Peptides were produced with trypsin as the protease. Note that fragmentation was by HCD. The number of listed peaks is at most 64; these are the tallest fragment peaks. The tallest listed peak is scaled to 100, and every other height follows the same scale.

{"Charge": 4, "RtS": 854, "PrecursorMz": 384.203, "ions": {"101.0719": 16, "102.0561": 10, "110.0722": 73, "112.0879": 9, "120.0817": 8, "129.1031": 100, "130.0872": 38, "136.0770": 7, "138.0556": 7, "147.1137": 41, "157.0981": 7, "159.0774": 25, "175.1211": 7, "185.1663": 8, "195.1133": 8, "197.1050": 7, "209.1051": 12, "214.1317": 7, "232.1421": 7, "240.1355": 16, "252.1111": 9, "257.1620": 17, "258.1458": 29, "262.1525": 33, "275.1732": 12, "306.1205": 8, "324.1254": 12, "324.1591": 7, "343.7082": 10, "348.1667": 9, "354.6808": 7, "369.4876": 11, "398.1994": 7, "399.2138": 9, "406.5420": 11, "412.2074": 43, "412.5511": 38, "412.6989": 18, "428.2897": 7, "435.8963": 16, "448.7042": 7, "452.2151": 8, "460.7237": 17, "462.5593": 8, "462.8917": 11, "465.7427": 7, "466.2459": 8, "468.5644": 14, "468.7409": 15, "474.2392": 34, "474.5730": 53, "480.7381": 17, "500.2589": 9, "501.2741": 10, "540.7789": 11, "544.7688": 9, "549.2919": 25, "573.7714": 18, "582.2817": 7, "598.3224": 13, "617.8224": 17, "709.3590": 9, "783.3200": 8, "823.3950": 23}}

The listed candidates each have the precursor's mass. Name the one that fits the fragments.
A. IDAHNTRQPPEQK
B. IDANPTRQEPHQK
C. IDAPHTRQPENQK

IDAHNTRQPPEQK, listed as A. Matched b and y ions stand at 9 for A, 6 for B and 7 for C.

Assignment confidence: 99%
Annotation: [(147.1137, "y1"), (275.1732, "y2"), (501.2741, "y4"), (598.3224, "y5"), (549.2919, "y9²⁺"), (617.8224, "y10²⁺"), (435.8963, "y11³⁺"), (474.2392, "y12³⁺"), (468.7409, "b8²⁺"), (129.1031, "y1-H2O"), (130.0872, "y1-NH3"), (257.1620, "y2-H2O"), (258.1458, "y2-NH3"), (709.3590, "y6-NH3"), (540.7789, "y9-NH3²⁺"), (324.1591, "int(PPE)"), (452.2151, "int(QPPE)"), (500.2589, "int(NTRQ)"), (101.0719, "Q immonium"), (102.0561, "E immonium"), (110.0722, "H immonium"), (112.0879, "R-NH3 immonium"), (474.5730, "y12³⁺ isotope")]